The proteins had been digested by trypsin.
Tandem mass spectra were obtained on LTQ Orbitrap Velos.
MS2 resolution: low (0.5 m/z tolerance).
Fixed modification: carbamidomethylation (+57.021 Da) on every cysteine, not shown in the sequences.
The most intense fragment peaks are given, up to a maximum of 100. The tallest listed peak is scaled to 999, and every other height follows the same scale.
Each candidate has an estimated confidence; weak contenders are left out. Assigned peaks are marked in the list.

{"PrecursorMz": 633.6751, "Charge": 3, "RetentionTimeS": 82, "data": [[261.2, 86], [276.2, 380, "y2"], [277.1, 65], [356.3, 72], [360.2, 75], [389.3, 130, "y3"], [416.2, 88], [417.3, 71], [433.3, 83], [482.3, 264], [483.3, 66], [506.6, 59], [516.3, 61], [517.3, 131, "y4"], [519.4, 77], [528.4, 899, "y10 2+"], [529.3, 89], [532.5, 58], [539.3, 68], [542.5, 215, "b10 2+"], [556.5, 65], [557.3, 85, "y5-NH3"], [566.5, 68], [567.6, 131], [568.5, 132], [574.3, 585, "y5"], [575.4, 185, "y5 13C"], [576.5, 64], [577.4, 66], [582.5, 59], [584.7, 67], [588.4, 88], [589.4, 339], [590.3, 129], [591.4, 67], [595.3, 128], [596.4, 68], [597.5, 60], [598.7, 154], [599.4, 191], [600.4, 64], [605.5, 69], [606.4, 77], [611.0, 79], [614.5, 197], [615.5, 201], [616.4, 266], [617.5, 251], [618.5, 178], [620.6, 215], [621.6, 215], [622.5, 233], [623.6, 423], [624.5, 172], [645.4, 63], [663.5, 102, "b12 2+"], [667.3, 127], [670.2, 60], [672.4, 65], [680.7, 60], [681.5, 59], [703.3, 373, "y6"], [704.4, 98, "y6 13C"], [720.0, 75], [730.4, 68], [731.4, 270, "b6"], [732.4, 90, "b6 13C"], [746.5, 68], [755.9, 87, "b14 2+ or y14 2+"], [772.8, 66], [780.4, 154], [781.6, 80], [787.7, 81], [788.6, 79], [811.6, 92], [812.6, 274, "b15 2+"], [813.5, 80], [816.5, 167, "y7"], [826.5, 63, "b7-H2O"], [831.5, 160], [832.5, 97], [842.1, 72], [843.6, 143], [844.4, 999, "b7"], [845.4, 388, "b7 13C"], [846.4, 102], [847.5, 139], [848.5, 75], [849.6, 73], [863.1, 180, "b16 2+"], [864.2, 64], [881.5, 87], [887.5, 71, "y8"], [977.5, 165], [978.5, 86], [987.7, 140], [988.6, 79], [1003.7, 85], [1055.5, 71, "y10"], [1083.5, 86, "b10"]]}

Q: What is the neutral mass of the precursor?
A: A neutral mass of 1898.003 Da follows from (m/z − 1.00728) × 3.

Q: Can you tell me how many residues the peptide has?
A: Peptide length = 17 residues.

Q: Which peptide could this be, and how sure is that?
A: LEM(+15.99)DILIPAALEGQITR (0.99)

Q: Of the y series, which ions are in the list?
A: y2, y3, y4, y5, y6, y7, y8 and y10.

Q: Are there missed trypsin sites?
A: Missed sites: 0.

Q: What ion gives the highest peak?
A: m/z 844.4 is labelled b7, which refers to the first 7 residues (LEMDILI), charge 1+.

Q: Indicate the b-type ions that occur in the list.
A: b6, b7, b10, b12, b15 and b16.